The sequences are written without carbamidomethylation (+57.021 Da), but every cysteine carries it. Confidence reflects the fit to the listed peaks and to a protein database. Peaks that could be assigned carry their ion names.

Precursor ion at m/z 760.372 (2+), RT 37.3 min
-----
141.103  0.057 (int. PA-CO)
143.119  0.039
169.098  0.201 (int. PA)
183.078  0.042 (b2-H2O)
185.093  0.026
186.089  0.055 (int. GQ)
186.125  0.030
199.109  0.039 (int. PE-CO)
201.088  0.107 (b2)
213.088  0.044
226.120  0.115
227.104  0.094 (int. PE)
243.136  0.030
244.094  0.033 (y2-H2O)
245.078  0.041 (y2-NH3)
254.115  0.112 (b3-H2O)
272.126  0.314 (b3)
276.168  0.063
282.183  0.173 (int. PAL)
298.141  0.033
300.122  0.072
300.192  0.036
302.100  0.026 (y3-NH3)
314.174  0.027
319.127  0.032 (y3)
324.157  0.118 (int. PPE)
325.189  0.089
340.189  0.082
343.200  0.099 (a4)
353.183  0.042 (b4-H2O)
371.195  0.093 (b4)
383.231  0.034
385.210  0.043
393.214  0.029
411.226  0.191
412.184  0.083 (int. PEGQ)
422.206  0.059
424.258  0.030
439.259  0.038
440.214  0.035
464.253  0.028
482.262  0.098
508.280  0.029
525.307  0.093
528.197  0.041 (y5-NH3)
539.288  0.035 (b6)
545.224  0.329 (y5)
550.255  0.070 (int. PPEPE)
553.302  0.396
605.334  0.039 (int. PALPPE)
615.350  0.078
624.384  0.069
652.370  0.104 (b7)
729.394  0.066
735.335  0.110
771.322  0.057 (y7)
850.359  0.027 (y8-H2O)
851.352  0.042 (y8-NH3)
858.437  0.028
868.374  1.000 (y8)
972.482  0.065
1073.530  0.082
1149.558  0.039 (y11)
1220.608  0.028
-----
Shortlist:
#1 EAAVPALPPEPEGQD, very high, 99%
Modified residues: none
Chemical formula: C66H102N16O25
Cleavages seen: 8 of 14
Protein: Biorientation of chromosomes in cell division protein 1-like 2 (BOD1L2, Q8IYS8)
Species: Homo sapiens
Measured neutral mass: 1518.729 Da
Stretches of unproven order: E1-A2, P5-A6, P9-E10, P11-E12, G13-D15

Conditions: Species: Homo sapiens. Acquired with HCD fragmentation.